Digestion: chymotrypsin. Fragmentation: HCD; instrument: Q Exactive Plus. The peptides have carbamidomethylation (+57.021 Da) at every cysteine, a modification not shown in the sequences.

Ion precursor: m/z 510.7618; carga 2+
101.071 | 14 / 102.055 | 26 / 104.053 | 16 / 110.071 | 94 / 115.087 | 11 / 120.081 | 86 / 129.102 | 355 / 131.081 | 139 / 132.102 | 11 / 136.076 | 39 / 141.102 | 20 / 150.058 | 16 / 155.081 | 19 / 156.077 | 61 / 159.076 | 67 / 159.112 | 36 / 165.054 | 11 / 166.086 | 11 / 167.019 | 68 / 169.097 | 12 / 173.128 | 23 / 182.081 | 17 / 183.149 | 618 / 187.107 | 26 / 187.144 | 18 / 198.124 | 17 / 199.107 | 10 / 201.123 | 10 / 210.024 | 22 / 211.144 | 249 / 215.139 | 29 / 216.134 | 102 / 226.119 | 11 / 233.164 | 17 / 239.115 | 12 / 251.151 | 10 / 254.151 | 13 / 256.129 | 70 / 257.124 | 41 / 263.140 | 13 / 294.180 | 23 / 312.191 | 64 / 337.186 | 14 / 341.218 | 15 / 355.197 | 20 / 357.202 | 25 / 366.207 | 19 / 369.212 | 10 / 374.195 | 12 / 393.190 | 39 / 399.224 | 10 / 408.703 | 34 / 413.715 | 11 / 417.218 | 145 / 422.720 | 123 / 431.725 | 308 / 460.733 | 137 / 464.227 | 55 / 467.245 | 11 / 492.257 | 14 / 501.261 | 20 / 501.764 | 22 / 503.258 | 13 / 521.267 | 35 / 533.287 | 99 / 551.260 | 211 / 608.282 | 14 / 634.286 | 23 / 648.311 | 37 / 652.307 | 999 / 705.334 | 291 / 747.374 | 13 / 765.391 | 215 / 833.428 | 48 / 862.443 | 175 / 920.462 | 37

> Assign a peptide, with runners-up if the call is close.
SAPITSASRM [0.99]

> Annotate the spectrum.
| m/z | ion |
|---|---|
| 104.053 | M immonium |
| 131.081 | a_2 |
| 141.102 | int AP-CO |
| 150.058 | y_1 |
| 159.076 | b_2 |
| 169.097 | int AP |
| 183.149 | int PI-CO |
| 187.144 | int IT-CO |
| 211.144 | int PI |
| 215.139 | int IT |
| 256.129 | b_3 |
| 294.180 | int PIT-H2O |
| 312.191 | int PIT |
| 341.218 | a_4 |
| 369.212 | b_4 |
| 374.195 | y_7-H2O^2+ |
| 393.190 | y_3 |
| 399.224 | int PITS |
| 422.720 | y_8-H2O^2+ |
| 431.725 | y_8^2+ |
| 464.227 | y_4 |
| 467.245 | y_9^2+ |
| 551.260 | y_5 |
| 652.307 | y_6 |
| 747.374 | y_7-H2O |
| 765.391 | y_7 |
| 862.443 | y_8 |

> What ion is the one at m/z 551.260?
The peak at m/z 551.260 is the ion y_5, which here means the last 5 residues (SASRM), charge 1+.

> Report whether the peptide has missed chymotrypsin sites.
It has none.